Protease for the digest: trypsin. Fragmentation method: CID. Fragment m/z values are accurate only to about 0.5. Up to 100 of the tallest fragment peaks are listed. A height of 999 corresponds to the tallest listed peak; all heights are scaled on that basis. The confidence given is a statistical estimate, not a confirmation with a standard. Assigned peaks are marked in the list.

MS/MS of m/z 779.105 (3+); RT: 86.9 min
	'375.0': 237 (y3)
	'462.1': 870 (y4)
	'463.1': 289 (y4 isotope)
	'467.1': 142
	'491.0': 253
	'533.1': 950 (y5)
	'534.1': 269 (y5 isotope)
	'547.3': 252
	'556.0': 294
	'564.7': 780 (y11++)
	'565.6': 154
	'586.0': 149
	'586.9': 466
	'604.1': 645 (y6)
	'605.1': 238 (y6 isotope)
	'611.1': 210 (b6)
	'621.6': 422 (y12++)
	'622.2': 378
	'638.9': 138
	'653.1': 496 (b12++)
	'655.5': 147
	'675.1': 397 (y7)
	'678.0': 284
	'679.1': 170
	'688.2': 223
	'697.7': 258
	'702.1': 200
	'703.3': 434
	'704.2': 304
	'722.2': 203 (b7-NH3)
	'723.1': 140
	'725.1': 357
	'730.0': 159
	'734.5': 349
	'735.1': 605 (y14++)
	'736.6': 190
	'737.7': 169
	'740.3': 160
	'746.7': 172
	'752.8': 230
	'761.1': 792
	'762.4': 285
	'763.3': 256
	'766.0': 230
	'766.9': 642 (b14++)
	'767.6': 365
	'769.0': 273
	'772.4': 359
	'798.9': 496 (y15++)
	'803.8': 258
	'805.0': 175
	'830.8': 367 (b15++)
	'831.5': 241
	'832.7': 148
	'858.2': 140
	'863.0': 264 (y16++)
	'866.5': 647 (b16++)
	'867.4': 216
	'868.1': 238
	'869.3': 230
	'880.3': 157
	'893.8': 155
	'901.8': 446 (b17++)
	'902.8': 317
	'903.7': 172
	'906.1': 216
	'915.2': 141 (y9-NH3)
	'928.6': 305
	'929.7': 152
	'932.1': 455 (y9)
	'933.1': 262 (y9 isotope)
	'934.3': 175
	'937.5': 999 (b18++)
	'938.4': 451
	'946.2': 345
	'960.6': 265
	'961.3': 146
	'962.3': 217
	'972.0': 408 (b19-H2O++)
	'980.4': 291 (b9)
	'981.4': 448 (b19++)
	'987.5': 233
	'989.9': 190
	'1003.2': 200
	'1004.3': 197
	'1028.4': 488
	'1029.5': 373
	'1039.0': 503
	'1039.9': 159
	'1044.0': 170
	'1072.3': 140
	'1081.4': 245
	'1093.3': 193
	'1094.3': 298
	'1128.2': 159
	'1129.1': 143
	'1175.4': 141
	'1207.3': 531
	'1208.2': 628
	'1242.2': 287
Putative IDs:
* ITLSPVQQLLNPVQEAAASISR (confidence 0.99)
Modifications: none
Chemical formula: C102H175N29O33
Calculated monoisotopic mass: 2334.2907 Da
Bonds covered: 14 of 21
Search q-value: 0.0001
Precursor neutral mass: 2334.293 Da
Residues whose order the peaks leave open: I1-V6, I20-R22